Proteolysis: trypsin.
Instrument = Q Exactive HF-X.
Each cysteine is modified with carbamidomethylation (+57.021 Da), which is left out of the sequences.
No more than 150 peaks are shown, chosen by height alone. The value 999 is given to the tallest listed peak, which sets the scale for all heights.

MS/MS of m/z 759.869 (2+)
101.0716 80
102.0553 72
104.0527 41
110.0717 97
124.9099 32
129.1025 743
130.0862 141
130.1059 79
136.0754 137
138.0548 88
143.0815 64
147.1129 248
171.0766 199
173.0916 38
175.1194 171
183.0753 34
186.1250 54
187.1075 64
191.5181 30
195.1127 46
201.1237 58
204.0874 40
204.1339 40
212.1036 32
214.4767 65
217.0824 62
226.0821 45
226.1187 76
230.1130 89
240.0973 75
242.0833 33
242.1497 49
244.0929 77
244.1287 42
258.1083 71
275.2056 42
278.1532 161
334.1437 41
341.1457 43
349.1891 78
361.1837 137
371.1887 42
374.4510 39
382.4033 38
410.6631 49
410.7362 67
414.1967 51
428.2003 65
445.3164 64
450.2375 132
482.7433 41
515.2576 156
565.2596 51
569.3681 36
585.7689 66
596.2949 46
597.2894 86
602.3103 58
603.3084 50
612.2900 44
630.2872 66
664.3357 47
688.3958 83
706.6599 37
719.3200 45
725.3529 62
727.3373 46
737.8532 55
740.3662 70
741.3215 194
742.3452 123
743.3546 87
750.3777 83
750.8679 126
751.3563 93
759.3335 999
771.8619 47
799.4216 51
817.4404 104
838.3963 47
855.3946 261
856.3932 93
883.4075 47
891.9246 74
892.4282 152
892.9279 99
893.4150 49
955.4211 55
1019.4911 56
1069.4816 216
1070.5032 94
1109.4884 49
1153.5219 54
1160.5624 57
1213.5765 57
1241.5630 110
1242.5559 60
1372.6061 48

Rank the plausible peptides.
- RGEATPQDVDTAMK [0.99]

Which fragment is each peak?
imm(Q) at 101.0716, imm(E) at 102.0553, imm(M) at 104.0527, y1-H2O at 129.1025, y1-NH3 at 130.0862, y1-H2O 13C at 130.1059, y1 at 147.1129, GEA-H2O internal at 240.0973, GEA internal at 258.1083, y2 at 278.1532, PQD internal at 341.1457, y3 at 349.1891, b8^2+ at 428.2003, y4 at 450.2375, b5 at 515.2576, y5 at 565.2596, b11^2+ at 585.7689, b12-H2O^2+ at 612.2900, y6 at 664.3357, b7 at 740.3662, p-H2O^2+ at 750.8679, p-NH3^2+ at 751.3563, b8 at 855.3946, b8 13C at 856.3932, b10 at 1069.4816, b11-NH3 at 1153.5219, a12 at 1213.5765, b12 at 1241.5630, b12 13C at 1242.5559, b13 at 1372.6061

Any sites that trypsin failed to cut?
The enzyme failed to cut after R1, giving a count of 1.